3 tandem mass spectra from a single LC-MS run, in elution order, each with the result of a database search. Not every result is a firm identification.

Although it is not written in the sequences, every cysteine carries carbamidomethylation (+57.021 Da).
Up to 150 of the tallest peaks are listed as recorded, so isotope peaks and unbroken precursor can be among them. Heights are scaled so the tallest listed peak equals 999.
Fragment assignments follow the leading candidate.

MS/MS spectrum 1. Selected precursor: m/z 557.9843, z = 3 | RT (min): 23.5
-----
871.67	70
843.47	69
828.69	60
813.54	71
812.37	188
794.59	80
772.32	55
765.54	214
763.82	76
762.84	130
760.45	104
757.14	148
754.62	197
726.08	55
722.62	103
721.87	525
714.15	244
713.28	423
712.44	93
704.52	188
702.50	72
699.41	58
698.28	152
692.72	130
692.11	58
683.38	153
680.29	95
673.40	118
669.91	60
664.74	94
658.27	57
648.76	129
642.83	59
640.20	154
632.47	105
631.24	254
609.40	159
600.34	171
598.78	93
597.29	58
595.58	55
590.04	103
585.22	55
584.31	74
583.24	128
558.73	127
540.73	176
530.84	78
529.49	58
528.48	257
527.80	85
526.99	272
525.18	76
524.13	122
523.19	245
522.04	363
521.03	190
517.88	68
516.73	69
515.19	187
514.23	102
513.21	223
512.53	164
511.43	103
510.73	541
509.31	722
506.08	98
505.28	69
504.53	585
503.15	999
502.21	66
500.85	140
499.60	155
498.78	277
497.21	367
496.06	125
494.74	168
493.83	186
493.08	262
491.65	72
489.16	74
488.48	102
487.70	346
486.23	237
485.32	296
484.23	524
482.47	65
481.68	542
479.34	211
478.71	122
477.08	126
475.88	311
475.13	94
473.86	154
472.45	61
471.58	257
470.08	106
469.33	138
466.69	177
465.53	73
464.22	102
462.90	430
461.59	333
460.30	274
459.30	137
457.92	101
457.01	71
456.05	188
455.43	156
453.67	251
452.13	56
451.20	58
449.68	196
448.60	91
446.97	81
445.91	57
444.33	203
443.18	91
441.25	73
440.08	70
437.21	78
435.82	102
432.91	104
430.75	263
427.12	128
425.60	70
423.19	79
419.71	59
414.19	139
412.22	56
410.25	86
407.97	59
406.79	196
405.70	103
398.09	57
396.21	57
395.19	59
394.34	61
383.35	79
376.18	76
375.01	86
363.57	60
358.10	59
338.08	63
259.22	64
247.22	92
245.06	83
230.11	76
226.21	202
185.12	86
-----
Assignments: 247.22 -> y2 +VE, 503.15 -> y4 +QK, 631.24 -> y5 +K, 430.75 -> y7^2 +TK, 487.70 -> y8^2 +N, 609.40 -> y10^2 +KN[Deamidated], 673.40 -> y11^2 +K, 721.87 -> y12^2 +P, 481.68 -> y12^3, 765.54 -> y13^2 +S, 510.73 -> y13^3, 230.11 -> b3 +AAS, 583.24 -> b6 +PKK, 698.28 -> b7 +N[Deamidated], 812.37 -> b8 +N, 713.28 -> b13^2, 509.31 -> b14^3 +V, 406.79 -> b8^2 or y10^3, 699.41 -> b7 isotope, 813.54 -> b8 isotope
Top hit: AASPKKN[Deamidated]NTKKQKVE (prob. 75%); or AASPKKNN[Deamidated]TKKQKVE (prob. 25%)
These differ only in where the modification sits.

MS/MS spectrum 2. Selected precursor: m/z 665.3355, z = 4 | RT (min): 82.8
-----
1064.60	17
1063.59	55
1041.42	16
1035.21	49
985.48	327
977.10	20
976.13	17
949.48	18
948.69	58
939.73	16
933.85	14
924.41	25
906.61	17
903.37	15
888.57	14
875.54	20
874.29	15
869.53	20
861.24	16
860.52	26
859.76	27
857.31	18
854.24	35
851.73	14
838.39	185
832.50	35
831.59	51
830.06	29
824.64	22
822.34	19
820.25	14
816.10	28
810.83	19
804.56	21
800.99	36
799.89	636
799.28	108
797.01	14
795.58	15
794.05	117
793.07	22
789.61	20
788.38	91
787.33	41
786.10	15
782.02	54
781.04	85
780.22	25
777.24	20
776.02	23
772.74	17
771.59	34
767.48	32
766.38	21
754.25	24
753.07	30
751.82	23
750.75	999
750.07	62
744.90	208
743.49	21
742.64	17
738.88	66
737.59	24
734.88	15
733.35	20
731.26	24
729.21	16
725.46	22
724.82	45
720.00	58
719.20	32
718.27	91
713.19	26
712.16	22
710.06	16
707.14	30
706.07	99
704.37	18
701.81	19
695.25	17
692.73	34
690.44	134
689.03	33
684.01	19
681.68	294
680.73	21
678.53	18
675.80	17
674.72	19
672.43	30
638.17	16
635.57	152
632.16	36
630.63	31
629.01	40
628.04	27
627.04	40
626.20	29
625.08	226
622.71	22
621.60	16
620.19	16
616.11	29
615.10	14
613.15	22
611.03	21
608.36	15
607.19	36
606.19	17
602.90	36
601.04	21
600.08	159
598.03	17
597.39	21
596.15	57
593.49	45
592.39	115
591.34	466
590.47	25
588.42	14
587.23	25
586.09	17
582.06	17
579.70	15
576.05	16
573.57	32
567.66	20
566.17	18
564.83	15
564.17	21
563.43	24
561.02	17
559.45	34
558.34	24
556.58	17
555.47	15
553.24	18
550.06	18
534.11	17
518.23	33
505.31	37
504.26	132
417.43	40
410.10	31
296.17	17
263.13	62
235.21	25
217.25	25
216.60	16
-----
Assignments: 504.26 -> y4, 591.34 -> y5 +S, 690.44 -> y6 +V, 1063.59 -> y10, 625.08 -> y12^2 +GK, 681.68 -> y13^2 +I, 788.38 -> y15^2 +NV, 718.27 -> y20^3, 750.75 -> y21^3 +P, 799.89 -> y22^3 +F, 263.13 -> b2 +FD, 410.10 -> b3 +F, 600.08 -> b10^2, 706.07 -> b12^2 +VI, 505.31 -> y4 isotope, 592.39 -> y5 isotope, 1064.60 -> y10 isotope
Top hit: FDFPAQYSKNVIGKN[Deamidated]GSNVSSLRE (prob. 90%)

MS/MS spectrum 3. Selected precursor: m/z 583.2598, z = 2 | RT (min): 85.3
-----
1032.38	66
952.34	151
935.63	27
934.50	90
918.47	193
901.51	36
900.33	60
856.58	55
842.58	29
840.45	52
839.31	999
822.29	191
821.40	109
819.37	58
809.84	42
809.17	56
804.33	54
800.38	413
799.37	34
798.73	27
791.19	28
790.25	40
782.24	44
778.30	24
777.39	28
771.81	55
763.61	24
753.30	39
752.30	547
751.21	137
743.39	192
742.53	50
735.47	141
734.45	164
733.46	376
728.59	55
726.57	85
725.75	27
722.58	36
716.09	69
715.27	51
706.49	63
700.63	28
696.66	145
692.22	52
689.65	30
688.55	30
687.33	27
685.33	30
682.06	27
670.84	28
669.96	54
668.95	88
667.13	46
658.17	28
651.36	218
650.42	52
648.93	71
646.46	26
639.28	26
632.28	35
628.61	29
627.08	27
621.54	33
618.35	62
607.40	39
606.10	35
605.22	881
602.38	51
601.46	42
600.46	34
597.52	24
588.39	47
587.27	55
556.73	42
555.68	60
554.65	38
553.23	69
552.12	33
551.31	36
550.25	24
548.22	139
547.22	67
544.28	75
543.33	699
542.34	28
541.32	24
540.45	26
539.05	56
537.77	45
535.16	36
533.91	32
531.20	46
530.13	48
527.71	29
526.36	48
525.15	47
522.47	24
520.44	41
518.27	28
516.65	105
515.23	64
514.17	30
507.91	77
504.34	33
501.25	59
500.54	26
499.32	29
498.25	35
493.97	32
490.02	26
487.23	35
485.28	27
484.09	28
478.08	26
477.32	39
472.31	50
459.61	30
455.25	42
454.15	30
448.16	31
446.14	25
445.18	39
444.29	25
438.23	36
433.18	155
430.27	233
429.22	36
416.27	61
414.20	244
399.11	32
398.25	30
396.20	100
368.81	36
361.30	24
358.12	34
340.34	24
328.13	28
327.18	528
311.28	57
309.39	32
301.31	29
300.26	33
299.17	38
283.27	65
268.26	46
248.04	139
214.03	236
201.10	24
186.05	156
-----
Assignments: 248.04 -> y2 +ND, 433.18 -> y4 +GQ, 548.22 -> y5 +D, 605.22 -> y6 +G, 752.30 -> y7 +F, 839.31 -> y8 +S, 952.34 -> y9 +I, 214.03 -> b2 +NV, 327.18 -> b3 +I, 414.20 -> b4 +S, 618.35 -> b6 +FG, 733.46 -> b7 +D, 918.47 -> b9 +GQ, 1032.38 -> b10 +N, 821.40 -> y8-18, 822.29 -> y8-17, 396.20 -> b4-18, 543.33 -> b5-18, 186.05 -> a2, 299.17 -> a3, 606.10 -> y6 isotope, 734.45 -> b7 isotope, 753.30 -> y7 isotope, 840.45 -> y8 isotope
Top hit: NVISFGDGQND (prob. 99%)

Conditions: Sample organism: Schizosaccharomyces pombe OY26. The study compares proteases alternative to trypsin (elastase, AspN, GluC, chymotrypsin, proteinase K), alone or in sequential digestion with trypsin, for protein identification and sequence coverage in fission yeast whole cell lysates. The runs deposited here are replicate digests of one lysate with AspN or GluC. Sample conditions: strain: oy26; material: whole cell lysate; extract: in-gel digest with GluC. Protease: Glu-C. Instrument: LTQ Orbitrap Elite, CID. Low-resolution MS/MS; allow 0.5 m/z on fragment masses.